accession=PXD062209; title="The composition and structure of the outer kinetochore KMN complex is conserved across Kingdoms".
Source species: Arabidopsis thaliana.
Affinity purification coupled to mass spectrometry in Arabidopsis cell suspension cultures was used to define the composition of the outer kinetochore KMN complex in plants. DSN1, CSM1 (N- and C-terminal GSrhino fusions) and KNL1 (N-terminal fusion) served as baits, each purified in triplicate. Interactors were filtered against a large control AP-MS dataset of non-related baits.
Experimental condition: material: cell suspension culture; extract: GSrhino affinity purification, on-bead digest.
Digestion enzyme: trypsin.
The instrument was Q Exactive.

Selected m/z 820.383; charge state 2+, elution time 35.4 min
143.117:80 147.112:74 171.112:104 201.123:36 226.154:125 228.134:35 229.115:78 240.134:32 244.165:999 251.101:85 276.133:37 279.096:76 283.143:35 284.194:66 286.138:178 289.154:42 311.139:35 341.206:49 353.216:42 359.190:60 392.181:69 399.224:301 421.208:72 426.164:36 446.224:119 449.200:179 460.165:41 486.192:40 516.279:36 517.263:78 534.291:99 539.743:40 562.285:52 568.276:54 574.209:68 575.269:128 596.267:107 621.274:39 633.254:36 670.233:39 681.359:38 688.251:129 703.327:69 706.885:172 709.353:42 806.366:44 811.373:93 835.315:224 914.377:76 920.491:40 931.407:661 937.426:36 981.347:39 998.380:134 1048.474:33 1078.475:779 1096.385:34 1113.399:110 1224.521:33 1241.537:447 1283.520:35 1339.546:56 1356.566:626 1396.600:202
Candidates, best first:
  LGIDYFNNQESDPK, probability 99%
Modified residues: none
Molecular formula: C72H106N18O26
Theoretical neutral mass: 1638.7526 Da
Share of listed intensity explained: 78%
Bond coverage: 11 of 13
Stretches of unproven order: L1-G2
Assignments: 143.12: a2 | 147.11: y1 | 171.11: b2 | 226.15: y2-H2O | 244.17: y2 | 251.10: int DY-CO | 279.10: int DY | 283.14: int YF-CO | 284.19: b3 | 286.14: int GID | 311.14: int YF | 359.19: y3 | 392.18: int IDY | 399.22: b4 | 426.16: int DYF | 446.22: y4 | 449.20: int GIDY | 460.17: int QESD | 486.19: int NNQE | 534.29: a5 | 539.74: y9++ | 562.29: b5 | 575.27: y5 | 621.27: y10++ | 681.36: a6 | 703.33: y6 | 709.35: b6 | 806.37: b7-NH3 | 811.37: prec-H2O++ | 914.38: y8-NH3 | 931.41: y8 | 1048.47: b9-NH3 | 1078.48: y9 | 1224.52: y10-NH3 | 1241.54: y10 | 1339.55: y11-NH3 | 1356.57: y11 | 1396.60: b12